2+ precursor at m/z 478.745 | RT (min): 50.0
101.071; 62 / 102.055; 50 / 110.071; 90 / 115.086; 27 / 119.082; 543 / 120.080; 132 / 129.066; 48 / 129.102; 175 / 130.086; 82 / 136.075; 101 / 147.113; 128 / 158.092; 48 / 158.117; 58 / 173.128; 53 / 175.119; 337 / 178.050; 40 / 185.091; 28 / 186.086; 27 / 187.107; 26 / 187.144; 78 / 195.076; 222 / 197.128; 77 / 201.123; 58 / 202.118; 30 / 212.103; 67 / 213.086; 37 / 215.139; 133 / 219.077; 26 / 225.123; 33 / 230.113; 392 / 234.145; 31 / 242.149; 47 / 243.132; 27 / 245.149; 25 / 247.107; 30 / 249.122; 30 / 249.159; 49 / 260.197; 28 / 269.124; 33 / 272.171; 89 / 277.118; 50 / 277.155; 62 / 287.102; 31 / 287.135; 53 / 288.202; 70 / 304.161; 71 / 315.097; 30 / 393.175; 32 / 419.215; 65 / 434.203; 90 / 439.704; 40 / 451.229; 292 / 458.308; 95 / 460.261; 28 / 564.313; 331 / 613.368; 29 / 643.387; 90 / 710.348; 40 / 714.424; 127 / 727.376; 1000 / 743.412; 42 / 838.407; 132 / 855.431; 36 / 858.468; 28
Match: TQYLFER, confident
Modifications: none
Formula: C44H65N11O13
Calculated mass: 955.4763 Da
Matched intensity: 56%
Bond coverage: 6 of 6
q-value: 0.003
From protein: Heparan-sulfate 6-O-sulfotransferase 1 (HS6ST1, O60243)
Protein's organism: Homo sapiens
Residues whose order the peaks leave open: none
Ion assignments:
- imm(Q), 101.07
- imm(E), 102.06
- imm(F), 120.08
- imm(Y), 136.08
- y1-NH3, 158.09
- y1, 175.12
- a2, 202.12
- b2-H2O, 212.10
- b2-NH3, 213.09
- b2, 230.11
- int(FE-CO), 249.12
- int(YL-CO), 249.16
- int(FE), 277.12
- int(YL), 277.16
- y2-NH3, 287.14
- y2, 304.16
- b3, 393.18
- y6-H2O++, 419.22
- y3-NH3, 434.20
- y3, 451.23
- y4, 564.31
- y5-NH3, 710.35
- y5, 727.38
- y6-NH3, 838.41
- y6, 855.43

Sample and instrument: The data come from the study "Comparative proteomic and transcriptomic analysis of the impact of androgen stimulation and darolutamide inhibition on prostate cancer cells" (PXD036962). The sample material stems from Homo sapiens. Sample conditions: strain: VCaP; material: prostate cancer cell line. Peptides were generated by digestion with trypsin. These are HCD spectra acquired on Q Exactive Plus.